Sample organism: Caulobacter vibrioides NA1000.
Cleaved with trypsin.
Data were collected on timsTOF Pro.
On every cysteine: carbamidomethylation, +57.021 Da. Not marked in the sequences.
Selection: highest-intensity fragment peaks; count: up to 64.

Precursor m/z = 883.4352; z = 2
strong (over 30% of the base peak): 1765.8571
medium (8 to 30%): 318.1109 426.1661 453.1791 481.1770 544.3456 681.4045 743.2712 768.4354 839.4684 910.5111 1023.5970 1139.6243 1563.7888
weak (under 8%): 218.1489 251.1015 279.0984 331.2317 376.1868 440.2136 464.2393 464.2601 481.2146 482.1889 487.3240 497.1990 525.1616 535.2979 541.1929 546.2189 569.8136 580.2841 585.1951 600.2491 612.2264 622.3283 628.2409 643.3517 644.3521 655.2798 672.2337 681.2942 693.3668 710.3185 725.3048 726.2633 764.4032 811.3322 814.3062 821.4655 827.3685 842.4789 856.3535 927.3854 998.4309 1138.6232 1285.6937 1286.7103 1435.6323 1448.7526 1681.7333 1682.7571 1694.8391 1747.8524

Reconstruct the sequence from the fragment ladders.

A precursor at m/z 883.4352 with charge 2+ means a neutral mass of 1764.856 Da.

y ladder, starting at 19.018 for water plus a proton, read from the C-terminus:
y2 218.1489: +199.1311 = a gap consistent with A + K
y3 331.2317: +113.0828 = L/I
y ion 487.3240: +156.0923 = a gap consistent with R, or G + V
y ion 544.3456: +57.0216 = G
y ion 681.4045: +137.0589 = H
y ion 768.4354: +87.0309 = S
y ion 839.4684: +71.0330 = A
y ion 910.5111: +71.0427 = A
y ion 1023.5970: +113.0859 = L/I
y ion 1138.6232: +115.0262 = D
y ion 1285.6937: +147.0705 = F
y ion 1448.7526: +163.0589 = Y
y ion 1563.7888: +115.0362 = D
y ion 1694.8391: +131.0503 = M
Whole peptide (MH+) minus the last y ion: 71.02 = A

From the N-terminus, the b series, with one proton (1.007) as its origin:
b ion 318.1109: +317.1036 = a gap consistent with M + W
b ion 481.1770: +163.0661 = Y
b ion 628.2409: +147.0639 = F
b ion 743.2712: +115.0303 = D
b ion 856.3535: +113.0823 = L/I
b ion 927.3854: +71.0319 = A
b ion 998.4309: +71.0455 = A
b ion 1435.6323: +437.2014 = unidentified residues
From the last b ion to the whole peptide (MH+ - H2O): 312.22 = a mass that would fit R + R

Together the steps give AMDYFDLAASHG[156.0923 Da]L[199.1311 Da], with each open stretch written as its mass. Leu and Ile weigh the same, so both are written L.

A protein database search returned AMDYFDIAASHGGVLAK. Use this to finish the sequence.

Gap 156.0923 -> GV (156.090)
Gap 199.1311 -> AK (199.132)
Calculated mass 1764.851 Da; observed 1764.856 Da.

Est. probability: 99%
Assignments: 218.1489 -> y2+ | 251.1015 -> internal-DY-CO | 279.0984 -> internal-DY | 318.1109 -> b3+ | 331.2317 -> y3+ | 376.1868 -> internal-FDI | 426.1661 -> internal-DYF | 453.1791 -> a4+ | 481.1770 -> b4+ | 487.3240 -> y5+ | 541.1929 -> internal-DYFD | 544.3456 -> y6+ | 569.8136 -> y12++ | 600.2491 -> a5+ | 628.2409 -> b5+ | 643.3517 -> y13++ | 681.4045 -> y7+ | 743.2712 -> b6+ | 768.4354 -> y8+ | 821.4655 -> y9-H2O+ | 839.4684 -> y9+ | 856.3535 -> b7+ | 910.5111 -> y10+ | 927.3854 -> b8+ | 998.4309 -> b9+ | 1023.5970 -> y11+ | 1138.6232 -> y12+ | 1285.6937 -> y13+ | 1435.6323 -> b14+ | 1448.7526 -> y14+ | 1563.7888 -> y15+ | 1694.8391 -> y16+ | 1765.8571 -> p+